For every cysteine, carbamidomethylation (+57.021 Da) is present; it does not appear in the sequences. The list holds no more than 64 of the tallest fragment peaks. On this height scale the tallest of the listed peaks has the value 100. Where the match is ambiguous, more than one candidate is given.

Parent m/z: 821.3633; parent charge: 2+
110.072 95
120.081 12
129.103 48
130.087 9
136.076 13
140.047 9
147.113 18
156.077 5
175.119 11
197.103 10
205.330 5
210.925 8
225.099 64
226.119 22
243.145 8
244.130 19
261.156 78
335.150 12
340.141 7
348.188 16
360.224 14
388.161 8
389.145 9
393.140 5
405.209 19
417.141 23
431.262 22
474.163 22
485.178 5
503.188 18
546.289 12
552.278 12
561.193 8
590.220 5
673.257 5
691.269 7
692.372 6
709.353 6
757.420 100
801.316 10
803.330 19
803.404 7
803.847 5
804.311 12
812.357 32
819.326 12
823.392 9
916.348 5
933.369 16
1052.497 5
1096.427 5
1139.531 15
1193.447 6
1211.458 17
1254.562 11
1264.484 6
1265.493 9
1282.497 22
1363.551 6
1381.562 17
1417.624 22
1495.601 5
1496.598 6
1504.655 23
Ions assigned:
y1 +K	147.113
y2 +N	261.156
y3 +V	360.224
y4 +A	431.262
y5 +D	546.289
y6 +Y	709.353
y7 +N	823.392
y9 +TQ	1052.497
y10 +S	1139.531
y11 +D	1254.562
y12 +Y	1417.624
y13 +S	1504.655
b2 +HS	225.099
b3 +Y	388.161
b4 +D	503.188
b5 +S	590.220
b6 +T	691.269
b7 +Q	819.326
b8 +N	933.369
b9 +Y	1096.427
b10 +D	1211.458
b11 +A	1282.497
b12 +V	1381.562
b13 +N	1495.601
y1-H2O	129.103
y1-NH3	130.087
y2-H2O	243.145
y2-NH3	244.130
b4-H2O	485.178
b6-H2O	673.257
b7-H2O	801.316
b8-NH3	916.348
b10-H2O	1193.447
b11-H2O	1264.484
b12-H2O	1363.551
a2	197.103
parent-H2O++	812.357
NYD internal	393.140
imm H	110.072
imm Y	136.076
b11-H2O M+1	1265.493
b13 M+1	1496.598
Matches:
* HSYDSTQNYDAVNK: high
PTMs: none
Elemental formula: C69H100N20O27
Intensity explained: 68%
Bond coverage: 13 of 13
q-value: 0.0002
Source protein: Major antigen-like (LOC116302483, A0A6P8IMP2)
Location: 2286-2299
Residues whose order the peaks leave open: none

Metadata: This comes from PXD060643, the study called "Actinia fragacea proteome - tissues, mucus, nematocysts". This sample is of Actinia fragacea origin. Conditions of this sample: extract: SDT buffer protein extract, trypsin digest. Proteins were proteolysed with trypsin. Fragmentation: HCD; instrument: Q Exactive HF.